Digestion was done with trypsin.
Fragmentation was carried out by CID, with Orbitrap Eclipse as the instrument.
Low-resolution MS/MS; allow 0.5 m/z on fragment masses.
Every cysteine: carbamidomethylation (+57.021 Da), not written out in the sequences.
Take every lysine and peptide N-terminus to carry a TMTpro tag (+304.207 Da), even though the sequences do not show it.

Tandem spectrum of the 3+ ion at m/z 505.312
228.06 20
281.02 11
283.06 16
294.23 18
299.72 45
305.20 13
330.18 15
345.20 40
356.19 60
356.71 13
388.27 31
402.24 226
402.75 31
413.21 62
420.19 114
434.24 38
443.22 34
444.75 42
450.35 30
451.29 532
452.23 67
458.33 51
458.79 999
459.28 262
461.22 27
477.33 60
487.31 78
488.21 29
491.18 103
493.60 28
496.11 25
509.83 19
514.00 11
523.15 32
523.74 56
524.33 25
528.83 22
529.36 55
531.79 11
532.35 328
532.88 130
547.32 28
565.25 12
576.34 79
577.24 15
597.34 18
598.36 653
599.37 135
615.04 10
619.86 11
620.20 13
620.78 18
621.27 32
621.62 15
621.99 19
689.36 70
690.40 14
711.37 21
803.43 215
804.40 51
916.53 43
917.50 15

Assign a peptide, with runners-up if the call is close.
EAALNLFK
P(correct): 0.99

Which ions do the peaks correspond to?
y(2)²⁺ (299.72), b(4)²⁺ (345.20), y(3)²⁺ (356.19), b(5)²⁺ (402.24), y(4)²⁺ (413.21), y(1) (451.29), y(1) iso1 (452.23), b(6)²⁺ (458.79), a(2) (477.33), b(2)-H2O (487.31), b(2)-H2O iso1 (488.21), b(7)²⁺ (532.35), b(3) (576.34), b(3) iso1 (577.24), y(2) (598.36), y(2) iso1 (599.37), b(4) (689.36), b(4) iso1 (690.40), y(3) (711.37), b(5) (803.43), b(5) iso1 (804.40), b(6) (916.53), b(6) iso1 (917.50)

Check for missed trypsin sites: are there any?
None were missed.

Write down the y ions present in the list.
y1, y2, y3 and y4.

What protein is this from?
Sugar ABC transporter sugar-binding protein (KY5_6173, A0A291QHK6), residues 378 to 385.